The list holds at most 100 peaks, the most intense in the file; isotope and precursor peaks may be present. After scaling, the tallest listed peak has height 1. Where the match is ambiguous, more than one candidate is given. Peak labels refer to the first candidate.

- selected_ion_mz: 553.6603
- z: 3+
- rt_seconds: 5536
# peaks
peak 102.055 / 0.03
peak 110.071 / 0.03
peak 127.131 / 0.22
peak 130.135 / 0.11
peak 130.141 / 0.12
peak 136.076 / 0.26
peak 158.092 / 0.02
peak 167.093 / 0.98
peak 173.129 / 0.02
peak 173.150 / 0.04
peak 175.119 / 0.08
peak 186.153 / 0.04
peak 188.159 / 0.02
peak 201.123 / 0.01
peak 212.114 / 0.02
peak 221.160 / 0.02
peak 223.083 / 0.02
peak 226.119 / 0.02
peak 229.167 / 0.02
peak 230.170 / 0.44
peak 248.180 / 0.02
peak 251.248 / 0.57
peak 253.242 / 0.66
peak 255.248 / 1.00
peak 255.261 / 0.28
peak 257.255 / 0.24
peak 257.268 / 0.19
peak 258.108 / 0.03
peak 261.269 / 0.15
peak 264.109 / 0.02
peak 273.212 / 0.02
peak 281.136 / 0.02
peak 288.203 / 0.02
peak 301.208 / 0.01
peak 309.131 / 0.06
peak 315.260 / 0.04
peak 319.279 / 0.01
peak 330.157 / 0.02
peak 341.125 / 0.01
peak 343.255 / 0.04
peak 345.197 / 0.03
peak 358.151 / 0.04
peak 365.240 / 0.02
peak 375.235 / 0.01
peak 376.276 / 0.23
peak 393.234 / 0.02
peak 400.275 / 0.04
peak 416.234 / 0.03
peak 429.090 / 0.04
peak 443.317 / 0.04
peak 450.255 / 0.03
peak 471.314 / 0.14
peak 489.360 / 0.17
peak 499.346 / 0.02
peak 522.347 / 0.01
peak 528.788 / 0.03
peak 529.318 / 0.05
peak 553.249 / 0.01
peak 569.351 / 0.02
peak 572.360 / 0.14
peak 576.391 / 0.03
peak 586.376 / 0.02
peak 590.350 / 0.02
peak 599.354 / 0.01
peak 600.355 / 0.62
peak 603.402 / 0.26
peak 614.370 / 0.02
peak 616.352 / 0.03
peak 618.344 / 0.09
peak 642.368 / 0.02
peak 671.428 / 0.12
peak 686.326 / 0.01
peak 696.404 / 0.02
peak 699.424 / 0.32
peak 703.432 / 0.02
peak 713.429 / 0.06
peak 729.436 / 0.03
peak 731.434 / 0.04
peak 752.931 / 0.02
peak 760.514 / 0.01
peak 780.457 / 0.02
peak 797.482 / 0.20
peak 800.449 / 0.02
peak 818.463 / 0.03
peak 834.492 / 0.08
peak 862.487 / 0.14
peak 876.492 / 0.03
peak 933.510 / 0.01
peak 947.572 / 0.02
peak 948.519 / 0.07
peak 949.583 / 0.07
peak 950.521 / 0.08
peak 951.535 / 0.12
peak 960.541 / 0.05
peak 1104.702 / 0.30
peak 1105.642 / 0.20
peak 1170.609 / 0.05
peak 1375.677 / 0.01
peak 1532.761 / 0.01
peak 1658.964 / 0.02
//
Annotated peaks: 102.055 -> imm(E); 110.071 -> imm(H); 127.131 -> reporter; 130.135 -> reporter; 130.141 -> reporter; 136.076 -> imm(Y); 230.170 -> tag ion; 258.108 -> int. GAE; 315.260 -> a1; 343.255 -> b1; 376.276 -> y1; 400.275 -> b2; 443.317 -> a3; 471.314 -> b3; 489.360 -> y2; 528.788 -> b7(2+); 572.360 -> a4; 586.376 -> y3-NH3; 600.355 -> b4; 603.402 -> y3; 671.428 -> a5; 699.424 -> b5; 780.457 -> y4-NH3; 797.482 -> y4; 834.492 -> a6; 862.487 -> b6; 960.541 -> y5; 1170.609 -> b8; 1658.964 -> p
Best hit: [+229.1629]-IGAEVYH[+57.0215]NLK[+229.1629]
Confidence: fairly high
Modifications: a TMT 6/10/11-plex tag on the N-terminus, carbamidomethylation on H7 and a TMT 6/10/11-plex tag on K10
Molecular formula: C70[13C]8H125N17[15N]2O20
Monoisotopic mass: 1657.9557 Da
Bond coverage: 9 of 9

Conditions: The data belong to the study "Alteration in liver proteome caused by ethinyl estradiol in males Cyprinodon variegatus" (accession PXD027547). The sample derives from Cyprinodon variegatus. Sample details: run type: fraction series; material: liver; sex: male; TMT mix: 5 ethinyl estradiol 100 ng/L pools and 5 solvent control (DMSO) pools; time: 7 days exposure. Cleavage enzyme: trypsin. Instrument for these spectra: LTQ Orbitrap Elite.